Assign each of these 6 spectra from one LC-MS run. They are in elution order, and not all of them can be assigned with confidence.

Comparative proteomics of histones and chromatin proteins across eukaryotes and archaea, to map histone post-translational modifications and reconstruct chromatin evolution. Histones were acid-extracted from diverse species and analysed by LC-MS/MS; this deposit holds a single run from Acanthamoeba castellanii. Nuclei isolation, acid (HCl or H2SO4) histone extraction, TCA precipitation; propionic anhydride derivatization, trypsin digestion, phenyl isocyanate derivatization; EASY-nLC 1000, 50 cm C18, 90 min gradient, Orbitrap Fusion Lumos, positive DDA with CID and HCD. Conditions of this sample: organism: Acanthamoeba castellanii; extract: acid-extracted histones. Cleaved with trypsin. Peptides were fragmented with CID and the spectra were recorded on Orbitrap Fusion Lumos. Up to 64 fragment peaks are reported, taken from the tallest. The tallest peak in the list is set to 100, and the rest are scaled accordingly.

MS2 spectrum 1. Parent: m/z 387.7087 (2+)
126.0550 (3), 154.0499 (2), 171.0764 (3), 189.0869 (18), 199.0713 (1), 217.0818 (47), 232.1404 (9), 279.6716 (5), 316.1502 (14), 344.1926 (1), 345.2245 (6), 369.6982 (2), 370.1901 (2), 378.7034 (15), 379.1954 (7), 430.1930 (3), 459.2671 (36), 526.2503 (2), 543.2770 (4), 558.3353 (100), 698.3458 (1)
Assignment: SEVNLGR
Certainty: 75%
Alternative assignments: something unlisted - 25%
What each peak is:
y2 232.1404
y3 345.2245
y4 459.2671
y5 558.3353
y5^2 279.6716
y6^2 344.1926
b2 217.0818
b3 316.1502
b4 430.1930
b5 543.2770
b2-18 199.0713
b5-17 526.2503
a2 189.0869
p-18^2 378.7034
p-17^2 379.1954

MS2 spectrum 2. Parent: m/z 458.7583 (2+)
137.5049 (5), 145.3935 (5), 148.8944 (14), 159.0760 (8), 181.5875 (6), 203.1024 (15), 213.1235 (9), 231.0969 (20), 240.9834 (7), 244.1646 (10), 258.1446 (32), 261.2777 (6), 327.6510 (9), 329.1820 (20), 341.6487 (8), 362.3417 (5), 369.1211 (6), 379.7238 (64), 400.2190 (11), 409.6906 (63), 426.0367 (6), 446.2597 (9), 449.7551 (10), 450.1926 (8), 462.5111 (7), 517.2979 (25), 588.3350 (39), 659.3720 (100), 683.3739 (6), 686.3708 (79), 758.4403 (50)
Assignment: SAVAAAEVAK
Certainty: 90%
What each peak is:
y4 446.2597
y5 517.2979
y6 588.3350
y7 659.3720
y8 758.4403
y8^2 379.7238
b2 159.0760
b3 258.1446
b4 329.1820
b5 400.2190
p-18^2 449.7551

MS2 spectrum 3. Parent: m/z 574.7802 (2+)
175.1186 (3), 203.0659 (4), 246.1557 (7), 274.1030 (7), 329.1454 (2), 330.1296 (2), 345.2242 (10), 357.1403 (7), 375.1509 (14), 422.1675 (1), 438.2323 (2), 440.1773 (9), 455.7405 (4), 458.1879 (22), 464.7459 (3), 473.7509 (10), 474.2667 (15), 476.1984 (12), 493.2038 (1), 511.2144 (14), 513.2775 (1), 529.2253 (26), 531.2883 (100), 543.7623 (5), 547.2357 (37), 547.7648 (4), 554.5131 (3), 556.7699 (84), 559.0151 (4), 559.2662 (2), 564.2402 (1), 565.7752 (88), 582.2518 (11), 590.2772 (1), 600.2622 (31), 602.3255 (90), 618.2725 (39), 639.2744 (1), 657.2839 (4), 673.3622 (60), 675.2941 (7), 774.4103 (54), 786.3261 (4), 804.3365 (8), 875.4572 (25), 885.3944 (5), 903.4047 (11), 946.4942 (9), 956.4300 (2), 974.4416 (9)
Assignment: SDATTAAGEVAR
Certainty: 99%
What each peak is:
y1 175.1186
y2 246.1557
y3 345.2242
y4 474.2667
y5 531.2883
y6 602.3255
y7 673.3622
y8 774.4103
y9 875.4572
y9^2 438.2323
y10 946.4942
y10^2 473.7509
b2 203.0659
b3 274.1030
b4 375.1509
b5 476.1984
b6 547.2357
b7 618.2725
b8 675.2941
b9 804.3365
b10 903.4047
b11 974.4416
y5-18 513.2775
y10-18^2 464.7459
b4-18 357.1403
b5-18 458.1879
b6-18 529.2253
b7-18 600.2622
b8-18 657.2839
b9-18 786.3261
b10-18 885.3944
b11-18 956.4300
a7 590.2772
p-18^2 565.7752
int(AAGE) 329.1454

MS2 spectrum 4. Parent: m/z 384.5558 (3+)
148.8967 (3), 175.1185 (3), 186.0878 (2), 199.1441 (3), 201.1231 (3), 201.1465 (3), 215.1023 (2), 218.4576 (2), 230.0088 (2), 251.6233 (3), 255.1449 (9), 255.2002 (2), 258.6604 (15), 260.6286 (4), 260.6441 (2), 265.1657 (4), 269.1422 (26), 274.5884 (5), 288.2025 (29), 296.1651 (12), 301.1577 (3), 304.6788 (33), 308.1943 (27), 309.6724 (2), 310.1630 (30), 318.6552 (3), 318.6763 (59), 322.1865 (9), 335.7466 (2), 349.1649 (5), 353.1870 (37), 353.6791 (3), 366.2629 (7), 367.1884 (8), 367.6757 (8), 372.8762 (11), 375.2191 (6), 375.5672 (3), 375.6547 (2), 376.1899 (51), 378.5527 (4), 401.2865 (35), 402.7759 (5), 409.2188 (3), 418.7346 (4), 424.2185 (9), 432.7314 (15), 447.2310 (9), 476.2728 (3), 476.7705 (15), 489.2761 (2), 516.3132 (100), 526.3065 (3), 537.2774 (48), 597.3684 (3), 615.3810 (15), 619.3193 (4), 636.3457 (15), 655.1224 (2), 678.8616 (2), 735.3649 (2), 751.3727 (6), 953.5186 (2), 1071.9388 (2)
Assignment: NIHATVDILR
Certainty: 90%
What each peak is:
y1 175.1185
y2 288.2025
y3 401.2865
y3^2 201.1465
y4 516.3132
y4^2 258.6604
y5 615.3810
y5^2 308.1943
b5 537.2774
b5^2 269.1422
b6 636.3457
b6^2 318.6763
b7 751.3727
b7^2 376.1899
b8^2 432.7314
b9^2 489.2761
y5-18 597.3684
b5-17^2 260.6286
b6-17 619.3193
b6-18^2 309.6724
b6-17^2 310.1630
b7-18^2 367.1884
b7-17^2 367.6757
b8-17^2 424.2185
p-18^3 378.5527
int(TV) 201.1231
int(VD) 215.1023
int(IHA) 322.1865
int(HATV) 409.2188

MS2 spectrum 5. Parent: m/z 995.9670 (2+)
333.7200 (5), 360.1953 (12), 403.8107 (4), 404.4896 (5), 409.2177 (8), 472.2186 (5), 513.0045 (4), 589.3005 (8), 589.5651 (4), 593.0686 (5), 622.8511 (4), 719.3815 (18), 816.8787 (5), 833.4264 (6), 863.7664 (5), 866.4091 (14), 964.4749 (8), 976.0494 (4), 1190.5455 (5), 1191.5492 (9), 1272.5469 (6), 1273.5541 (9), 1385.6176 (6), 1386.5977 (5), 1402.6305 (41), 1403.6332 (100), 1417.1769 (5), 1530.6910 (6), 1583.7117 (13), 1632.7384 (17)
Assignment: M(+15.99)IVTQPDGGNENPNVSFR
Certainty: 90%
What each peak is:
y3 409.2177
y6 719.3815
y7 833.4264
y11 1190.5455
y13 1402.6305
y14 1530.6910
b3 360.1953
b5 589.3005
b12 1272.5469
y13-17 1385.6176

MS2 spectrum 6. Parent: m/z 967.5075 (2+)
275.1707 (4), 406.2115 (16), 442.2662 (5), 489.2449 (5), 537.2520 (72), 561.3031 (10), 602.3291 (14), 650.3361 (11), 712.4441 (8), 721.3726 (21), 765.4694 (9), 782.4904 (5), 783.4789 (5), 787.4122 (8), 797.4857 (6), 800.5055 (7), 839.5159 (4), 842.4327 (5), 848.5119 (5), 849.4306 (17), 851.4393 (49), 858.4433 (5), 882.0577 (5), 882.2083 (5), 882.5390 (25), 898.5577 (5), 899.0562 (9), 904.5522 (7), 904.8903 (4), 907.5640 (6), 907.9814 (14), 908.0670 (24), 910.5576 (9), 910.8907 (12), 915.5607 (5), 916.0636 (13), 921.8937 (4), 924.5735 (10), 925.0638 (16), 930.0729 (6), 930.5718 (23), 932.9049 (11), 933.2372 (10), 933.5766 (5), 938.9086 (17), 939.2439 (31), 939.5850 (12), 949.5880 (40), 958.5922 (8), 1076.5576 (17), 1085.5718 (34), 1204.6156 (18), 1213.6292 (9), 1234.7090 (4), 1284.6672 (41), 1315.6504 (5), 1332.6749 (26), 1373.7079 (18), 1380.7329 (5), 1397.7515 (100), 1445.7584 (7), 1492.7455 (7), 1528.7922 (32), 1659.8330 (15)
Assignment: unassigned